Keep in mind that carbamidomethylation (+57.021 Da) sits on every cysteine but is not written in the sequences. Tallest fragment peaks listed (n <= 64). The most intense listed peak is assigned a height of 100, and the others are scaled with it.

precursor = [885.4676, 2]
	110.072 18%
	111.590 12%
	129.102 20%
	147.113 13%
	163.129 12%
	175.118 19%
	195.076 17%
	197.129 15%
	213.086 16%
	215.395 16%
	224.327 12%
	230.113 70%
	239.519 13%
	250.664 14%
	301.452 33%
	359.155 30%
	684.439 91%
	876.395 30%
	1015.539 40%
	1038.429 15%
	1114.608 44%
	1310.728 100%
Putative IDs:
* TQETPVVSEDPVISLR (prob. 90%)
Monoisotopic mass: 1768.9207 Da
Precursor error: -0.0 ppm
Explained intensity: 65%
Backbone bonds with an ion: 7 of 15
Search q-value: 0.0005
Protein match: Torsin-1A-interacting protein 1 (TOR1AIP1, A0A0B8RS71)
Residues: 186-201
Protein's organism: Sus scrofa
Observed mass: 1768.921 Da
Fragment assignments: 175.118 y1 | 197.129 PV internal | 213.086 b2-NH3 | 230.113 b2 | 359.155 b3 | 684.439 y6 | 1015.539 y9 | 1114.608 y10 | 1310.728 y12

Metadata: Taxonomy: Sus scrofa domesticus. The digesting enzyme was trypsin. Spectra were recorded on Q Exactive HF using HCD fragmentation.